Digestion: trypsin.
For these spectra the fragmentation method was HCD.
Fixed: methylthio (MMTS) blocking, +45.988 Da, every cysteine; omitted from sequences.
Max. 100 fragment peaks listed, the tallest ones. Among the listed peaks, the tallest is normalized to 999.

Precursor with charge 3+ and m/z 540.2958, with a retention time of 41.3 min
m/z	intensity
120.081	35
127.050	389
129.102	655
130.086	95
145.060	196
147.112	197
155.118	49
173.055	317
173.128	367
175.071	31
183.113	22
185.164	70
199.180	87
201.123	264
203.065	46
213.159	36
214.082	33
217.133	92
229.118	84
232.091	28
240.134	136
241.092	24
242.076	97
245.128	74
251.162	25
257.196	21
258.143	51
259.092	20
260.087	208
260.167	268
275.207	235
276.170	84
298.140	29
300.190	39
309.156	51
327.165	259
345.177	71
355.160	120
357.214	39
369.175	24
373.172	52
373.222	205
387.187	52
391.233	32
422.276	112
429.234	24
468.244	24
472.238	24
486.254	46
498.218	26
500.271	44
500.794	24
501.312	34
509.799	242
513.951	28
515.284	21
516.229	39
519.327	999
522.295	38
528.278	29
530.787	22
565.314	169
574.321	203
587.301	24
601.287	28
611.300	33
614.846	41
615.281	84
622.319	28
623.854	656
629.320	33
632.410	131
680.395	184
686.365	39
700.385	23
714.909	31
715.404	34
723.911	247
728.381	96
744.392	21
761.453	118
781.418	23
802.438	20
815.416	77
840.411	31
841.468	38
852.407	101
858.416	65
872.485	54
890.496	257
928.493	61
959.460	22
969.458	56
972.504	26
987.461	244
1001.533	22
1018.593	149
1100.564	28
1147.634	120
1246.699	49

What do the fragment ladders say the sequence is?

The precursor at m/z 540.2958 with charge 3+ has a neutral mass of 1617.866 Da.

y series, C-terminal residue first, counted from water plus a proton (19.018):
y1 147.112: +128.094 = K
y2 275.207: +128.095 = K
y3 422.276: +147.069 = F
y4 519.327: +97.051 = P
y5 632.410: +113.083 = L/I
y6 761.453: +129.043 = E
y7 890.496: +129.043 = E
y8 1018.593: +128.097 = K
y9 1147.634: +129.041 = E
y10 1246.699: +99.065 = V
The whole peptide (MH+) lies 372.17 above the last y ion, matching possibly W + W

The b ladder begins at 1.007 (a proton) and is read from the N-terminus:
b2 173.055: +172.048 = a gap that may be D + G (this step gives no order)
b3 260.087: +87.032 = S
b4 373.172: +113.085 = L/I
b5 472.238: +99.066 = V
b6 601.287: +129.049 = E
b8 858.416: +257.129 = a gap that may be A + W, or E + K, or R + T (this step gives no order)
b9 987.461: +129.045 = E

Partial sequence: [172.048 Da]SLVEKEELPFKK. I and L are not distinguished.

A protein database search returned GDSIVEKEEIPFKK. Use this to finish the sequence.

GD weighs 172.048, for the gap of 172.048.
Calculated mass 1617.861 Da; observed 1617.866 Da.

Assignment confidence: firm
Fragment assignments: 120.081 = immonium F, 129.102 = y1-H2O, 130.086 = y1-NH3, 145.060 = a2, 147.112 = y1, 173.055 = b2, 173.128 = int SI-CO, 175.071 = int DS-CO, 183.113 = int SI-H2O, 185.164 = int IV-CO, 201.123 = int SI, 203.065 = int DS, 213.159 = int IV, 217.133 = int PF-CO, 229.118 = int VE, 232.091 = a3, 240.134 = int EK-H2O, 242.076 = b3-H2O, 245.128 = int PF, 257.196 = y2-H2O, 258.143 = int EK, 259.092 = int EE, 260.087 = b3, 260.167 = y4++, 275.207 = y2, 276.170 = int FK, 300.190 = int SIV, 345.177 = a4, 355.160 = b4-H2O, 357.214 = int VEK, 369.175 = int EKE-H2O, 373.172 = b4, 373.222 = int PFK, 387.187 = int EKE, 422.276 = y3, 429.234 = int SIVE, 472.238 = b5, 486.254 = int VEKE, 500.271 = int KEEI, 500.794 = y8-H2O++, 509.799 = y8++, 516.229 = int EKEE, 519.327 = y4, 565.314 = y9-H2O++, 574.321 = y9++, 601.287 = b6, 614.846 = y10-H2O++, 623.854 = y10++, 632.410 = y5, 680.395 = y11++, 714.909 = y12-H2O++, 715.404 = y12-NH3++, 723.911 = y12++, 761.453 = y6, 781.418 = y13++, 840.411 = b8-H2O, 858.416 = b8, 872.485 = y7-H2O, 890.496 = y7, 959.460 = a9, 969.458 = b9-H2O, 987.461 = b9, 1018.593 = y8, 1147.634 = y9, 1246.699 = y10